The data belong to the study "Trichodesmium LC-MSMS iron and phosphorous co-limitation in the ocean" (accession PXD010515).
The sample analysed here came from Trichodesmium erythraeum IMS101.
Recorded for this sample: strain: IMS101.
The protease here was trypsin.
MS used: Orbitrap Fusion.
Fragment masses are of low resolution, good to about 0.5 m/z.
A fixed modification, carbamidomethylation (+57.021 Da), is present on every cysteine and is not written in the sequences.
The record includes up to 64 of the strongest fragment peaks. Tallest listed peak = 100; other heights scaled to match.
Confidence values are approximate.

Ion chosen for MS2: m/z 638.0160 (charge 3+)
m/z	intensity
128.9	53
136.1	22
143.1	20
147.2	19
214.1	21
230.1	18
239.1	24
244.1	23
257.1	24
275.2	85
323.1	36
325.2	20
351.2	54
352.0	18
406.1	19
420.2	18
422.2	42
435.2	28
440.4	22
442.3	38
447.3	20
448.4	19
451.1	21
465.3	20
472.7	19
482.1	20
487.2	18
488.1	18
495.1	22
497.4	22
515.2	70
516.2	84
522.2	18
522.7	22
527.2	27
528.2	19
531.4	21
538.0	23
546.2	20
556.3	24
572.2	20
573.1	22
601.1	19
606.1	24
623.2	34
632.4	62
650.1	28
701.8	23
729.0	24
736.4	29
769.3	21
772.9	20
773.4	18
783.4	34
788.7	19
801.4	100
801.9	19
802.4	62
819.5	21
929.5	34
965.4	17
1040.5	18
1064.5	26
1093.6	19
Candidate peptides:
  QTVGEGKTVQWPVGIGGAK (0.80)
  something unlisted (0.20)
Measured neutral mass: 1911.026 Da
Peak annotations: 147.2 is y1+, 230.1 is b2+, 257.1 is y3-H2O+, 275.2 is y3+, 351.2 is b7++, 451.1 is b9++, 515.2 is b5+, 556.3 is y11++, 572.2 is b6+, 632.4 is parent-H2O+++, 773.4 is a8+, 783.4 is b8-H2O+ or y16-H2O++, 801.4 is b8+, 819.5 is b16++